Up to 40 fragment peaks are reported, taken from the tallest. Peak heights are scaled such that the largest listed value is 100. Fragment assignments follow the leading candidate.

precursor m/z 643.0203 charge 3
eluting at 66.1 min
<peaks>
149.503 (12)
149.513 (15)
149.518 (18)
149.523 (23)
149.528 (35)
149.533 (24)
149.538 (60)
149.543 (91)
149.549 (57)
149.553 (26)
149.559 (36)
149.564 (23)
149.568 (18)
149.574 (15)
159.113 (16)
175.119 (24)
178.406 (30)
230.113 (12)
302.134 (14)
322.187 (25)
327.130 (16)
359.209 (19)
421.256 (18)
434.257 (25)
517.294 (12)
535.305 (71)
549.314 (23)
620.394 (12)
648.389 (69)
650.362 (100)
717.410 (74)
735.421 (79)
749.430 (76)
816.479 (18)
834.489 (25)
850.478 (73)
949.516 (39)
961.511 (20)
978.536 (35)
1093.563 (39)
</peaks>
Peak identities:
175.12 y1
322.19 y2
421.26 y3
549.31 y4
650.36 y5
749.43 y6
850.48 y7
978.54 y8
1093.56 y9
434.26 b1
535.31 b2
648.39 b3
735.42 b4
834.49 b5
949.52 b6
961.51 y8-NH3
517.29 b2-H2O
717.41 b4-H2O
816.48 b5-H2O
620.39 a3
230.11 int(QT)
302.13 int(SVD)
What it could be: {"(tmtpro)-ETISVDQTVTQVFR": 0.99}
Modified residues: a TMTpro tag on the N-terminus
Molecular formula: C78[13C]7H140N20[15N]2O28
Calculated monoisotopic mass: 1926.0383 Da
Matched intensity: 62%
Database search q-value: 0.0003
Taxon: Homo sapiens

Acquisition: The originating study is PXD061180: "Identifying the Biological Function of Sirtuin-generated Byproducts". The sample analysed here came from Homo sapiens. Conditions of this sample: strain: HCT116; material: cell lysate; extract: soluble fraction after 48-58 °C heat gradient; multiplexed treatments: water control, O-acetyl-ADP-ribose, ADP-ribose, nicotinamide, NAD, AMP (1 mM each). Digest: trypsin. Acquisition: HCD on Orbitrap Fusion Lumos.